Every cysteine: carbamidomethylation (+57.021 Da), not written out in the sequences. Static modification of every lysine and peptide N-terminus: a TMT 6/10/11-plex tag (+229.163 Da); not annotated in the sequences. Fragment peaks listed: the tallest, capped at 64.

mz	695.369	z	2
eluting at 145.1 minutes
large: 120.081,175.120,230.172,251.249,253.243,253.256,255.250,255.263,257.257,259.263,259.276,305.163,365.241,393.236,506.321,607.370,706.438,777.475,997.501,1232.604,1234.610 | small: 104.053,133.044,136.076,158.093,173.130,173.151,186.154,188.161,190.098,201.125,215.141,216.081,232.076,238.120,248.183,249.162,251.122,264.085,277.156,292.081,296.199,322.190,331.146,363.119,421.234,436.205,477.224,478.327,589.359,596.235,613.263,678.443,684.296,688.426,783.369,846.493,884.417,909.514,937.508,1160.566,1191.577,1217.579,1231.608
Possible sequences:
1. YLTVACMFR (0.99)
Molecular formula: C60[13C]4H101N14[15N]O15S2
Explained intensity: 44%
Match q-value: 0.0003
Measured neutral mass: 1388.723 Da
Fragment matches:
175.120 → y1
322.190 → y2
613.263 → y4
684.296 → y5
783.369 → y6
884.417 → y7
997.501 → y8
393.236 → b1
506.321 → b2
607.370 → b3
706.438 → b4
777.475 → b5
937.508 → b6
158.093 → y1-NH3
305.163 → y2-NH3
436.205 → y3-NH3
596.235 → y4-NH3
589.359 → b3-H2O
688.426 → b4-H2O
365.241 → a1
478.327 → a2
678.443 → a4
909.514 → a6
331.146 → int(VAC)
363.119 → int(ACM)
104.053 → imm. M
120.081 → imm. F
133.044 → imm. C(cam)
136.076 → imm. Y
230.172 → tag ion

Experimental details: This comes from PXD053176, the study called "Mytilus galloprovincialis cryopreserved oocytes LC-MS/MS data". The sample under study is from Mytilus galloprovincialis. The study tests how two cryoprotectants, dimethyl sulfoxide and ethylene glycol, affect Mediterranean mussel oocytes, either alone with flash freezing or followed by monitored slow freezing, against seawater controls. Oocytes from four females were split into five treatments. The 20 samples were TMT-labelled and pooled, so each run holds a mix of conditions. Sample conditions: material: oocytes; multiplexed conditions: seawater control, DMSO 1.5 M, ethylene glycol 1.5 M, each cryoprotectant with flash freezing or monitored slow freezing; fraction: 8. The proteins underwent trypsin digestion. The instrument was LTQ Orbitrap Elite.